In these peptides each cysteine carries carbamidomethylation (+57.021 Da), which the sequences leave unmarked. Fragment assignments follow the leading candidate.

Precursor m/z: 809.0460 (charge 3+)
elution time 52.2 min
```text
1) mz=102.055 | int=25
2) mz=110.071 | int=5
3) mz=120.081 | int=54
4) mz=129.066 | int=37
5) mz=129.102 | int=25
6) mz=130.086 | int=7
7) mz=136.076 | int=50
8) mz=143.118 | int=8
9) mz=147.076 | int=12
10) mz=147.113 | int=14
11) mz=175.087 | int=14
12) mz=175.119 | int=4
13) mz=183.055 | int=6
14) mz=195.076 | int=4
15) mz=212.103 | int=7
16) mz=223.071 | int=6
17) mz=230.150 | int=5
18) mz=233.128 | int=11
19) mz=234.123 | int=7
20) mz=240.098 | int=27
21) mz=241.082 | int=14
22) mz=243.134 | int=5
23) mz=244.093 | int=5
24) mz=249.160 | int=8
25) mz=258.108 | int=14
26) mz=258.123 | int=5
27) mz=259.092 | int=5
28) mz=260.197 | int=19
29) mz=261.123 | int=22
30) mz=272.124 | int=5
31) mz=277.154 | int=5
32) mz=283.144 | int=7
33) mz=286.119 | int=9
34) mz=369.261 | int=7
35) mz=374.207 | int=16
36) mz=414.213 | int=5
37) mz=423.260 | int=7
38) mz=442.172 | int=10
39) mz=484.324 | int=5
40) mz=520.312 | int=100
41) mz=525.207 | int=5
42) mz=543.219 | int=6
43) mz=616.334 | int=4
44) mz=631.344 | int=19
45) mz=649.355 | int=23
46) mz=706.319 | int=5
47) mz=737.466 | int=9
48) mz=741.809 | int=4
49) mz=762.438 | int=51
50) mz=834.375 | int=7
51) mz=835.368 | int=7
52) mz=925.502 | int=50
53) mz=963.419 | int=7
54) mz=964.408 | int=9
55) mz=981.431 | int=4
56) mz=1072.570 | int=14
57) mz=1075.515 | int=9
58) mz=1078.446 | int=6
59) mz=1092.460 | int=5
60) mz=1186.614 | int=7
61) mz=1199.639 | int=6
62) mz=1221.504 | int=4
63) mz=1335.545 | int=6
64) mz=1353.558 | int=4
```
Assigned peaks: 147.113 is y1 | 260.197 is y2 | 423.260 is y3 | 520.312 is y4 | 649.355 is y5 | 762.438 is y6 | 925.502 is y7 | 1072.570 is y8 | 1186.614 is y9 | 258.108 is b2 | 981.431 is b7 | 1353.558 is b10 | 129.102 is y1-18 | 130.086 is y1-17 | 631.344 is y5-18 | 1075.515 is y16-18^2 | 240.098 is b2-18 | 241.082 is b2-17 | 442.172 is b3-18 | 543.219 is b4-18 | 834.375 is b6-18 | 835.368 is b6-17 | 963.419 is b7-18 | 964.408 is b7-17 | 1092.460 is b8-18 | 1221.504 is b9-18 | 1335.545 is b10-18 | 741.809 is b11-18^2 | 102.055 is a1 | 230.150 is int(TK) | 233.128 is int(PY-28) | 243.134 is int(LE) | 244.093 is int(EN) | 249.160 is int(YL-28) | 259.092 is int(EE) | 261.123 is int(PY) | 277.154 is int(YL) | 374.207 is int(PYL) | 120.081 is imm. F | 136.076 is imm. Y
Rank 1: EQW(ox)TKYEEENFYLEPYLK
Certainty: more likely than not, 75%
Not ruled out: something else (less likely, 25%)

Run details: The origin of the sample is Homo sapiens. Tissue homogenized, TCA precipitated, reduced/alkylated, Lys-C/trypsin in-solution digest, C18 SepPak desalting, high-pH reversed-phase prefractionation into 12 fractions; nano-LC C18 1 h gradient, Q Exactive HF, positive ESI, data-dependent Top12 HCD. Enzyme used for proteolysis: trypsin. Fragmentation mode: HCD.